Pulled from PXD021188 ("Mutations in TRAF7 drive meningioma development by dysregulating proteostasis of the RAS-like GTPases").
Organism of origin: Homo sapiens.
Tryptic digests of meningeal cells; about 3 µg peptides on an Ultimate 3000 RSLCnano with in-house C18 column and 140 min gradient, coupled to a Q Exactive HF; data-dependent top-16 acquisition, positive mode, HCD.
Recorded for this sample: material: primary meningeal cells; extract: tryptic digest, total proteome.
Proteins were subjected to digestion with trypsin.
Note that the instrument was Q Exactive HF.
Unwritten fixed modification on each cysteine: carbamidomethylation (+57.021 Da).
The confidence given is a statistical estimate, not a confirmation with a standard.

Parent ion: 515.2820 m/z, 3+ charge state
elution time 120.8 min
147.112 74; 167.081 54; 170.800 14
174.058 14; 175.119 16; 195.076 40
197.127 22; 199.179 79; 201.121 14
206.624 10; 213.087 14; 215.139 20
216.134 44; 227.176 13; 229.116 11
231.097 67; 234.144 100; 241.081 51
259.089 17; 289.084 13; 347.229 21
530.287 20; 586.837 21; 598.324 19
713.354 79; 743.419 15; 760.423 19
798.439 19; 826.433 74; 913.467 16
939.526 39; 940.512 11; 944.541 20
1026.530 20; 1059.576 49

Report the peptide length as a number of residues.
Residue count: 13.

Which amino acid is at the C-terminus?
Lysine, K.

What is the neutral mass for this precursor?
Neutral mass: 1542.824 Da; formula: (m/z − 1.00728) × 3.

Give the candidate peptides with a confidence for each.
EELIDAIRQELSK - 99%

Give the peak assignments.
ion	m/z
y1	147.112
y2	234.144
y3	347.229
y6	760.423
y8	944.541
y9	1059.576
y9 2+	530.287
y10 2+	586.837
b2	259.089
b8	940.512
y2-H2O	216.134
y6-NH3	743.419
b2-H2O	241.081
a2	231.097
internal LI-CO	199.179
internal LS	201.121
internal LI	227.176
internal ID	229.116